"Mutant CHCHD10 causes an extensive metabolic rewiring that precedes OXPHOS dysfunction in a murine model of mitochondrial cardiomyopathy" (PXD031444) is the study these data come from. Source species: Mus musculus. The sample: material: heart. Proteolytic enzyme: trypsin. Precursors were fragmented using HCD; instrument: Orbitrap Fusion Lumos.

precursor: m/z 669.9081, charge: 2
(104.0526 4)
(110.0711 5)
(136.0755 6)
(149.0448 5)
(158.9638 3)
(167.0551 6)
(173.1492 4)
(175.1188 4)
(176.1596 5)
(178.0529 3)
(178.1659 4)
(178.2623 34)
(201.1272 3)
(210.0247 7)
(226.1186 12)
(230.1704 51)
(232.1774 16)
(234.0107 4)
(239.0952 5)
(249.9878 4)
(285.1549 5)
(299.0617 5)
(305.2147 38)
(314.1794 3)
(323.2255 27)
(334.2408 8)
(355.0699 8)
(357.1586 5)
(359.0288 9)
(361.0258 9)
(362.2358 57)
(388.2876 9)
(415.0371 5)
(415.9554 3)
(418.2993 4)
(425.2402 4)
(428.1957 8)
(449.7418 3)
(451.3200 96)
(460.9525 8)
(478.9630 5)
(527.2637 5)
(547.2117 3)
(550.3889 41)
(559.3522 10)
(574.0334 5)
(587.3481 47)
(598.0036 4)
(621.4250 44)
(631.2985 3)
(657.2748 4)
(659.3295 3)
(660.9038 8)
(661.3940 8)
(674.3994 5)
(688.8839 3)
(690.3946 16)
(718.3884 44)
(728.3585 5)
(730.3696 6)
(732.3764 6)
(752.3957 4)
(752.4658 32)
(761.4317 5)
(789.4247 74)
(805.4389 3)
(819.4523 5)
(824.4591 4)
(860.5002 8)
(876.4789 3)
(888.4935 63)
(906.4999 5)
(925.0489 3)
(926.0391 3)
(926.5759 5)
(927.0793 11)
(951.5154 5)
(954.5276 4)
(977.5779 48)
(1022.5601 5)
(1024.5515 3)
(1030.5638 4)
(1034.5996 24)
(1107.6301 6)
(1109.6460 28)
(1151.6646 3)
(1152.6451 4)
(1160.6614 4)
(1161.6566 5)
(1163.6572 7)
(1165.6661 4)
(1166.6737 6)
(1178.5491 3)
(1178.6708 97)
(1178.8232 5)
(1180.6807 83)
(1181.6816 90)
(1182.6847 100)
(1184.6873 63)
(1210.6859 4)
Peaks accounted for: 451.3200 y1 | 550.3889 y2 | 621.4250 y3 | 752.4658 y4 | 977.5779 y6 | 362.2358 b1 | 587.3481 b3 | 718.3884 b4 | 789.4247 b5 | 888.4935 b6 | 334.2408 a1 | 559.3522 a3 | 690.3946 a4 | 761.4317 a5 | 860.5002 a6 | 660.9038 precursor-H2O²⁺ | 661.3940 precursor-NH3²⁺ | 357.1586 internal PQM | 428.1957 internal PQMA | 527.2637 internal PQMAV | 104.0526 imm M | 305.2147 whole tag
What it could be: {"[TMTpro]-GPQMAVK[TMTpro]": 0.95}
PTMs: a TMTpro tag on the N-terminus and a TMTpro tag on K7 | Molecular formula: C47[13C]14H105N11[15N]4O15S | Monoisotopic mass: 1337.7986 Da | Explained intensity: 42% | Backbone bonds with an ion: 5 of 6 | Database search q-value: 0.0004 | Protein's organism: Mus musculus